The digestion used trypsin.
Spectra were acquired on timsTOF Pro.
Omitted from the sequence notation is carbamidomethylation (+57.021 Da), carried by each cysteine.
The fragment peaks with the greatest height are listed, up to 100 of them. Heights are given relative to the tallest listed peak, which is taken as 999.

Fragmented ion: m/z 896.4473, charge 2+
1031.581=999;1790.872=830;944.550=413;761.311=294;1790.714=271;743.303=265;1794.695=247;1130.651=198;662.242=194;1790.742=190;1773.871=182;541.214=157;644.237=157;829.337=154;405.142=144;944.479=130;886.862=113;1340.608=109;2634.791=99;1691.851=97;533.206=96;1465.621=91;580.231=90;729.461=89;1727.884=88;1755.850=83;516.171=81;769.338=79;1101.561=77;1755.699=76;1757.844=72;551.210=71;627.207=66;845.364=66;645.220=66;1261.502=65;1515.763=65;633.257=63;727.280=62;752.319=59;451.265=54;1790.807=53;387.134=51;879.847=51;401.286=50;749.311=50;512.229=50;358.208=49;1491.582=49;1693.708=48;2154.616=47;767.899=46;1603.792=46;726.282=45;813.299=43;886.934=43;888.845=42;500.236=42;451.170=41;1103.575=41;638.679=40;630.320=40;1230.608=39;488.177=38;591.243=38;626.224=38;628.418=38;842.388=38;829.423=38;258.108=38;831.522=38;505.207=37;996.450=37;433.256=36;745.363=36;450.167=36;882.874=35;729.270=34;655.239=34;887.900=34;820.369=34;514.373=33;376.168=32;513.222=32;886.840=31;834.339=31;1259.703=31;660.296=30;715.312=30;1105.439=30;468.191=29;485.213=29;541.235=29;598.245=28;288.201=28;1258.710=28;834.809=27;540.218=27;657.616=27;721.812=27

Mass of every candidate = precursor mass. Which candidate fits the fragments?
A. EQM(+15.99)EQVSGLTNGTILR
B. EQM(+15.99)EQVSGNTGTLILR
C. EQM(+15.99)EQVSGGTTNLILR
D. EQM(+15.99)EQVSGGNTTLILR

C (EQM(+15.99)EQVSGGTTNLILR). Matched b and y ions per candidate: 11 for A, 12 for B, 14 for C and 12 for D.

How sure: confident, 99%
Explained peaks:
y2 +LR	288.201
y3 +I	401.286
y4 +L	514.373
y5 +N	628.418
y6 +T	729.461
y9 +GGT	944.550
y10 +S	1031.581
y11 +V	1130.651
y12 +Q	1258.710
y14++ +M(+15.99)E	767.899
b2 +EQ	258.108
b3 +M(+15.99)	405.142
b5 +EQ	662.242
b6 +V	761.311
b3-H2O	387.134
b4-H2O	516.171
b5-CH4SO	598.245
b5-H2O	644.237
b5-NH3	645.220
b6-H2O	743.303
b12-NH3	1261.502
y12 isotope	1259.703